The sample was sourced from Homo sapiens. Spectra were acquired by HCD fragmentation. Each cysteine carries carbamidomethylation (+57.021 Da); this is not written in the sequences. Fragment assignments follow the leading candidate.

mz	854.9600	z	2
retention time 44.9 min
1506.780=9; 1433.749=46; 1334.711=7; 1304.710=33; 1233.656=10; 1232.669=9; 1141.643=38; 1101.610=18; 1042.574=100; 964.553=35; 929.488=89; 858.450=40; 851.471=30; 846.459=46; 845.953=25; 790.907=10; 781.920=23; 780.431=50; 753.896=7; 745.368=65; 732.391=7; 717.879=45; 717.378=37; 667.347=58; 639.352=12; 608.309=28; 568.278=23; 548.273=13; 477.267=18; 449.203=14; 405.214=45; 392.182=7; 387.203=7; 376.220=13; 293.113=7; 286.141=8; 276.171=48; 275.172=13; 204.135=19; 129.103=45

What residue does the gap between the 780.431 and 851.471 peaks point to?
The difference is 71.040, which corresponds to alanine (A), residue mass 71.037.

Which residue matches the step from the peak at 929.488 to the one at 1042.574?
Measured gap 113.086 versus residue mass 113.084: a match to leucine or isoleucine (L/I).

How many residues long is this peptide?
It has 15 residues.

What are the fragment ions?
{"204.14": "y2+", "275.17": "y3+", "376.22": "y4+", "477.27": "y5+", "608.31": "y6+", "745.37": "y7+", "858.45": "y8+", "929.49": "y9+", "1042.57": "y10+", "1141.64": "y11+", "1304.71": "y12+", "1433.75": "y13+", "717.38": "y13++", "276.17": "b2+", "405.21": "b3+", "568.28": "b4+", "667.35": "b5+", "780.43": "b6+", "851.47": "b7+", "964.55": "b8+", "1101.61": "b9+", "717.88": "b12++", "129.10": "y1-H2O+", "387.20": "b3-H2O+", "639.35": "a5+", "845.95": "prec-H2O++", "293.11": "internal EY", "392.18": "internal EYV", "846.46": "prec-H2O++ 13C"}

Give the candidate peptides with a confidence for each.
{"FKEYVIALHMTTAGK": "almost certain, 99%"}